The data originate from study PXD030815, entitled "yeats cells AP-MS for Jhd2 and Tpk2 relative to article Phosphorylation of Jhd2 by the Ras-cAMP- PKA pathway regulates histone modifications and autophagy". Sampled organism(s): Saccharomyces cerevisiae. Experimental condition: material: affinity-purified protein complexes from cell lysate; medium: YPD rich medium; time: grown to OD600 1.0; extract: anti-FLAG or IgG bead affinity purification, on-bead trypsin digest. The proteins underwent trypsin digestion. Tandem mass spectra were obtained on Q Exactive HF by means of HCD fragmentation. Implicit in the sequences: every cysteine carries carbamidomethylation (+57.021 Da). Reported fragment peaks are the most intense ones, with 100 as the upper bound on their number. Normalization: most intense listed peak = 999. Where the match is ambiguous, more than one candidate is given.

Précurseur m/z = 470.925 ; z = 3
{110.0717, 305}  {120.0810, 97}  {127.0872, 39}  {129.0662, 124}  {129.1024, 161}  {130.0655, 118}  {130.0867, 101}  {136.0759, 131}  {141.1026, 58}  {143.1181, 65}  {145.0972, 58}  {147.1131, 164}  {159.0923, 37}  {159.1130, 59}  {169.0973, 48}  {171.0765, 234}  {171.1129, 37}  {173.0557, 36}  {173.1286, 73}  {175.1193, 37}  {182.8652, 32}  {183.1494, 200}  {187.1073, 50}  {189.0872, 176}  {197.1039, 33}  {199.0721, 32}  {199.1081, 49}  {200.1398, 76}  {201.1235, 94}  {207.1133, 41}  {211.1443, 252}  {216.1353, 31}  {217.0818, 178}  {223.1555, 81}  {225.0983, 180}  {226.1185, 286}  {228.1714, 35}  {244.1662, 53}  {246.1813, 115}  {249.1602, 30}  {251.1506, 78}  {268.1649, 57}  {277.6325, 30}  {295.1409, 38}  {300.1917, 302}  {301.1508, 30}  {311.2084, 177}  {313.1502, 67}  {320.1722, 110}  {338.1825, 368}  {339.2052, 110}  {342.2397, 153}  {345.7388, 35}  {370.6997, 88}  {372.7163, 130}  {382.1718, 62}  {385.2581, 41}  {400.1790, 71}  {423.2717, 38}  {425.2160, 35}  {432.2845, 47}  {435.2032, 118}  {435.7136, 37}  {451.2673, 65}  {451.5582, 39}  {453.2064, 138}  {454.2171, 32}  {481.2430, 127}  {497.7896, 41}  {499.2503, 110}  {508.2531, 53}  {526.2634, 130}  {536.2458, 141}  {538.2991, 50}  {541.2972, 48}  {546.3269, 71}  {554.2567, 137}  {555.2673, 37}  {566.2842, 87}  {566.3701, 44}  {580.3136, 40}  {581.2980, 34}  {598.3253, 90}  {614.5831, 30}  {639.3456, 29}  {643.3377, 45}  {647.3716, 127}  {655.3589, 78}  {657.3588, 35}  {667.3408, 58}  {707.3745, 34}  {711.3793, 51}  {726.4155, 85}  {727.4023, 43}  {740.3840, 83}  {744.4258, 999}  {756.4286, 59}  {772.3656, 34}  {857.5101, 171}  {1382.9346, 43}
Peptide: TDLSHIPTNSVVK
Match confidence: very strong
PTMs: none | Calculated mass: 1409.7514 Da | Bonds covered: 11 of 12 | From protein: Malate dehydrogenase, mitochondrial (MDH1, P17505) | Protein's organism: Saccharomyces cerevisiae | Neutral mass: 1409.753 Da | Order taken from the database: L3-S4
Peak labels: 147.11 y1, 246.18 y2, 173.13 y3^2+, 432.28 y4, 546.33 y5, 647.37 y6, 744.43 y7, 372.72 y7^2+, 857.51 y8, 497.79 y9^2+, 655.36 y12^2+, 217.08 b2, 554.26 b5, 277.63 b5^2+, 667.34 b6, 129.10 y1-H2O, 130.09 y1-NH3, 228.17 y2-H2O, 726.42 y7-H2O, 727.40 y7-NH3, 199.07 b2-H2O, 536.25 b5-H2O, 481.24 b9-H2O^2+, 189.09 a2, 526.26 a5, 639.35 a6, 295.14 internal PTN-H2O, 301.15 internal NSV, 313.15 internal PTN, 320.17 internal LSH-H2O, 338.18 internal LSH, 451.27 internal LSHI, 453.21 internal DLSH, 499.25 internal PTNSV, 110.07 Imm-H